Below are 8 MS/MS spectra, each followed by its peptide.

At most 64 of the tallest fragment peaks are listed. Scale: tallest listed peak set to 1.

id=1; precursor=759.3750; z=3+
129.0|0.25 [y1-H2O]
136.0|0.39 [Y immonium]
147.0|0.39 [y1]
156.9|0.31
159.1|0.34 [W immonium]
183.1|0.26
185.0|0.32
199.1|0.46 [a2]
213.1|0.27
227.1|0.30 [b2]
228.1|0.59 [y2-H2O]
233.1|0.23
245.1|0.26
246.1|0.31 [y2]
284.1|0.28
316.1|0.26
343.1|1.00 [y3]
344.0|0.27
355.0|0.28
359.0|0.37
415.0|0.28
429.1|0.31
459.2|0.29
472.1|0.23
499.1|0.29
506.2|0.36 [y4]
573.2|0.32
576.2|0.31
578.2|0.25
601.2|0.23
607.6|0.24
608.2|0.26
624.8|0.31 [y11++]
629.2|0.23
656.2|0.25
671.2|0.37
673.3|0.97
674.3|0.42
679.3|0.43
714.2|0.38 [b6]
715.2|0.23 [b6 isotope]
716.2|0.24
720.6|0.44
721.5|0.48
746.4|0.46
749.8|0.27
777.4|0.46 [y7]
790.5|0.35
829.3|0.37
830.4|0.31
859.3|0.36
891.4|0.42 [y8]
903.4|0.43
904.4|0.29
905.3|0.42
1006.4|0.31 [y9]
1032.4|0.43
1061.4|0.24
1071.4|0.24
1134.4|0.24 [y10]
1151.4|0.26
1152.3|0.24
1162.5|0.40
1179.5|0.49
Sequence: IIDDQEWEIQDNGLTYPVK [99%]
PTMs: none; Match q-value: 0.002; Order taken from the database: D3-E6, W7-E8, G13-T15

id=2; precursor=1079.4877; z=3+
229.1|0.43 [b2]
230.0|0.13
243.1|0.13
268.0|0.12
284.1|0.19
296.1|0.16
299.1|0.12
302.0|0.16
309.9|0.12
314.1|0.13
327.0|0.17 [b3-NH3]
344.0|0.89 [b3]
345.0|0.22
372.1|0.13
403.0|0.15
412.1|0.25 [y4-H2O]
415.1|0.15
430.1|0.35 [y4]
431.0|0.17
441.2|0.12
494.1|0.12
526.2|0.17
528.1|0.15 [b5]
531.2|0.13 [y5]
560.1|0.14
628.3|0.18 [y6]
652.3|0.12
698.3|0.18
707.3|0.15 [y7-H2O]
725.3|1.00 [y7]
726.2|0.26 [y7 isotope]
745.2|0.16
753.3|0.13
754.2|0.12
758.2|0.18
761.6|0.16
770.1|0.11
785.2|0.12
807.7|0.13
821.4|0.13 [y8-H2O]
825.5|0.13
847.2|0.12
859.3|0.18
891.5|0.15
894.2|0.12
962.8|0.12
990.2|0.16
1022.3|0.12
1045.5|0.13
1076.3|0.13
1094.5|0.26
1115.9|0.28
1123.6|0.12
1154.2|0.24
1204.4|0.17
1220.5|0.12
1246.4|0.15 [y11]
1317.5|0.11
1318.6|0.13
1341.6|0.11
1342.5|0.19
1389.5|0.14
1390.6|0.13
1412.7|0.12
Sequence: NNDIALEIWDYGQGYHTEDYNPPTPDAK [90%]
PTMs: none; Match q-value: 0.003; Order taken from the database: I4-A5, L6-T17, E18-N21, P25-K28

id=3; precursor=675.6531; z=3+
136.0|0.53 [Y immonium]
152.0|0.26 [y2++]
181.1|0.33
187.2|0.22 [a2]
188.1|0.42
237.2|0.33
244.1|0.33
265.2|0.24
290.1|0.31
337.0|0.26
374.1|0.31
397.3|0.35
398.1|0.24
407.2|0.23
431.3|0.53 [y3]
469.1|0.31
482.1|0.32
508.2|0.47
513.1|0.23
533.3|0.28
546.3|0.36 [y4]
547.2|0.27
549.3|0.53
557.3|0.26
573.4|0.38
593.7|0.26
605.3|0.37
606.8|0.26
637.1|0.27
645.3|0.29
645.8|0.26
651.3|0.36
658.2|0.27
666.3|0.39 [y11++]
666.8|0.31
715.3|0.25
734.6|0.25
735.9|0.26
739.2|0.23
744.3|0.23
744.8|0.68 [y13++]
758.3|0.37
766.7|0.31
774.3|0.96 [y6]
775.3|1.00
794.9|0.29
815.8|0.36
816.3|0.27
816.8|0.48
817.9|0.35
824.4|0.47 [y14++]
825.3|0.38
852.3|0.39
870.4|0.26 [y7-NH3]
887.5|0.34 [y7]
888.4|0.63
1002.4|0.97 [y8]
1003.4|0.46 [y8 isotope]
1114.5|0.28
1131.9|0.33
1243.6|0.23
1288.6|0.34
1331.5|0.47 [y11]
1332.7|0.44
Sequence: LTYC(+57.02)GVSNQDINNDKQR [99%]
PTMs: carbamidomethylation on C4; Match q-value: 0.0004; Order taken from the database: L1-Y3, G5-V6, S7-Q9, Q16-R17

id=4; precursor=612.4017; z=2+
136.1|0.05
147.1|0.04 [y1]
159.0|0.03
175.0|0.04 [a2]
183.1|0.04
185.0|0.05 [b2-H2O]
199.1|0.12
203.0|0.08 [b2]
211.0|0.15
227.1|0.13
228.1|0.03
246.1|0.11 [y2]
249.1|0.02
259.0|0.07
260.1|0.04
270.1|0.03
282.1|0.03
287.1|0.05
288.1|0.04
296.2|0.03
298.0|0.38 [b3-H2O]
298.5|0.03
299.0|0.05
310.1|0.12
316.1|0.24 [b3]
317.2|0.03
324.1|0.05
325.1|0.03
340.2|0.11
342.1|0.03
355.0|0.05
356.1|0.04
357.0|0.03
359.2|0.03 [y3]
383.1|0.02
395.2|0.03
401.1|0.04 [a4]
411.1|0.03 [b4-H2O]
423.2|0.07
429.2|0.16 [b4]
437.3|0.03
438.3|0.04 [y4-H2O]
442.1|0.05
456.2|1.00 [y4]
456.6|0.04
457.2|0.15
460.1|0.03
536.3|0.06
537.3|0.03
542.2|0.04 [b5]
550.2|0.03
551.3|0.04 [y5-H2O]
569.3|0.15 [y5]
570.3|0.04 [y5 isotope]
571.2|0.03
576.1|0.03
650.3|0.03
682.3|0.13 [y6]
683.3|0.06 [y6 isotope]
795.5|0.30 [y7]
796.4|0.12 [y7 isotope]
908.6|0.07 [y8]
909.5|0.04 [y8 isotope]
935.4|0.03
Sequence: DSLIILIPLVK [99%]
PTMs: none; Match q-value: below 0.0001; Order taken from the database: D1-S2

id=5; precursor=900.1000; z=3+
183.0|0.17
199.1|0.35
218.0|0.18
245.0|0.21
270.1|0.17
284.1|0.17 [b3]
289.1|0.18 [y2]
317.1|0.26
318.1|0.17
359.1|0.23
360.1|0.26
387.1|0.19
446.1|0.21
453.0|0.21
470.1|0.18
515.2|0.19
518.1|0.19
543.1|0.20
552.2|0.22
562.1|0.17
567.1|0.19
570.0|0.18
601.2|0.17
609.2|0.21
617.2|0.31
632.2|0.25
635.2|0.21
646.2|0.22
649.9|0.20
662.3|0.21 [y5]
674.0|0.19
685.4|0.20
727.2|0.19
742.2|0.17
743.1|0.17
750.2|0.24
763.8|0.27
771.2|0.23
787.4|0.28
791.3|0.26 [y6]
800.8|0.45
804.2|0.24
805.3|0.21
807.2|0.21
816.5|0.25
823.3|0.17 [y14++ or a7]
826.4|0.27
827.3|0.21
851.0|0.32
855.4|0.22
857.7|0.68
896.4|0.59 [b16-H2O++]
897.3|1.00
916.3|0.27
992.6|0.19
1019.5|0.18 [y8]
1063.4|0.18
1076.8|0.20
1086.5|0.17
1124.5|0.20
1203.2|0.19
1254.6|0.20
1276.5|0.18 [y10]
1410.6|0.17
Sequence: IVAYM(+15.99)AWSDGQLAQEEVELM(+15.99)LNR [90%]
PTMs: oxidation on M5 and oxidation on M20; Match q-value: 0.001; Order taken from the database: I1-A3, Y4-A13, Q14-E15, E16-V17, L19-L21, N22-R23

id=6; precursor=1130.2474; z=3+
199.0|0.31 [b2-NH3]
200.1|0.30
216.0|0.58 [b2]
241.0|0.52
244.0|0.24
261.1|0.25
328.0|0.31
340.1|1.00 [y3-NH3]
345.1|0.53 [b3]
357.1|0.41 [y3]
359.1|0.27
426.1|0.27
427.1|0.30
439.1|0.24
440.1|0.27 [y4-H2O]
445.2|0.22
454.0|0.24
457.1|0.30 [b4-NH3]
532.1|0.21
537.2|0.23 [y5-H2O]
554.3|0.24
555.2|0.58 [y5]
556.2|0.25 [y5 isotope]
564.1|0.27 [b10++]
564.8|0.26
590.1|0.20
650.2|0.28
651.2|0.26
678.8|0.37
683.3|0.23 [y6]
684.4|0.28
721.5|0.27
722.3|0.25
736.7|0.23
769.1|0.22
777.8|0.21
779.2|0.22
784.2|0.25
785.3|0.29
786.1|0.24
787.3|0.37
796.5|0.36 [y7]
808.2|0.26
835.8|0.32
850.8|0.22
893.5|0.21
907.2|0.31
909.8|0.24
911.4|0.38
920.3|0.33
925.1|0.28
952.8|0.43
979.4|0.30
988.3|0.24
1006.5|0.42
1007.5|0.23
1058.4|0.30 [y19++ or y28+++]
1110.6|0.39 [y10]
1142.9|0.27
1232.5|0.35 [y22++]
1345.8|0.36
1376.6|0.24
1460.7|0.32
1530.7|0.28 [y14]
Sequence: SQEEPELINSM(+15.99)LQELTADFSNSLLKPTPLK [90%]
PTMs: oxidation on M11; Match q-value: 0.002; Order taken from the database: S1-Q2, E4-I8, N9-S10, M11-T16, A17-S20, N21-L23, P26-T27, P28-K30

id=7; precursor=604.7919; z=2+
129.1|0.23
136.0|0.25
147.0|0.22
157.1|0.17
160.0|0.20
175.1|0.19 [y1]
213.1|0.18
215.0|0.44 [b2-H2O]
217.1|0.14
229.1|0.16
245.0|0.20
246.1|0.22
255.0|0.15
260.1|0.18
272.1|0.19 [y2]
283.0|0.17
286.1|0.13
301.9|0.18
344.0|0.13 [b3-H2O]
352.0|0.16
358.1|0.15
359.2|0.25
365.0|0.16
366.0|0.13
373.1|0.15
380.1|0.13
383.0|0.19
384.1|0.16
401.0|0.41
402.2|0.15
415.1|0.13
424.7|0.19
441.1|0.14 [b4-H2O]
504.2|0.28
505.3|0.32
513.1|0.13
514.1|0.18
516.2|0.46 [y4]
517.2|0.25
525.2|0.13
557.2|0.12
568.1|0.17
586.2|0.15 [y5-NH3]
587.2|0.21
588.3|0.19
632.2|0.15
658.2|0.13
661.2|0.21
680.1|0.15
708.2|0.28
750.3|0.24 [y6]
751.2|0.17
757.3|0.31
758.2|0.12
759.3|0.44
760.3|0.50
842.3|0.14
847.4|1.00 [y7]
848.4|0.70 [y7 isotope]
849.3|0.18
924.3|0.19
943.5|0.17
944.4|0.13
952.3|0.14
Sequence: MTEPFSPFPR [99%]
PTMs: none; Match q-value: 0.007; Order taken from the database: M1-E3, F5-S6, P7-F8

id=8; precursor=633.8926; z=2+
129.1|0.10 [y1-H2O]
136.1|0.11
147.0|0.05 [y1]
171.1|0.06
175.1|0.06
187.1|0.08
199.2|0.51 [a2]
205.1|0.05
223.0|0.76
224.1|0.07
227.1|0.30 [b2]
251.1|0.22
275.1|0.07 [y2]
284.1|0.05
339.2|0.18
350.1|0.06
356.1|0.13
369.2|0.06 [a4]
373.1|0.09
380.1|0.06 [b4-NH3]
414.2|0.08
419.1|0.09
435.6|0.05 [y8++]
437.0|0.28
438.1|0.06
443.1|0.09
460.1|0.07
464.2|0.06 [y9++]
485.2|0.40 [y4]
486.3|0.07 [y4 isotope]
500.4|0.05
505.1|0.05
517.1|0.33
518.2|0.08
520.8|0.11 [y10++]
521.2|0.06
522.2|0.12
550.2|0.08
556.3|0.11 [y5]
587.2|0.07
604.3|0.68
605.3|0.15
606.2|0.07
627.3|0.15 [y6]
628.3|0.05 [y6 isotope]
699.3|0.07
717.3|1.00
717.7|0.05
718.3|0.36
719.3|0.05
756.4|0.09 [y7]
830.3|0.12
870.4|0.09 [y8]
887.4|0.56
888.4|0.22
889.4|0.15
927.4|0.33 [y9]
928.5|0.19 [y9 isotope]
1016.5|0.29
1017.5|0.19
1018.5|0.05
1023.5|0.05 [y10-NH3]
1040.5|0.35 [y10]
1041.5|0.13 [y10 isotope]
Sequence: ILLGNEAAPLKK [99%]
PTMs: none; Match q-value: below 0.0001; Order taken from the database: P9-L10

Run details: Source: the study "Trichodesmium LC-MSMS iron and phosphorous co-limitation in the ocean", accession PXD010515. The specimen is from Trichodesmium erythraeum IMS101. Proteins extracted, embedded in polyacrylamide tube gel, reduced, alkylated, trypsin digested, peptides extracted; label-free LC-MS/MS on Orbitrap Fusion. Sample details: strain: IMS101. Digestion: trypsin. Measured on Orbitrap Fusion. Fragment masses are of low resolution, good to about 0.5 m/z.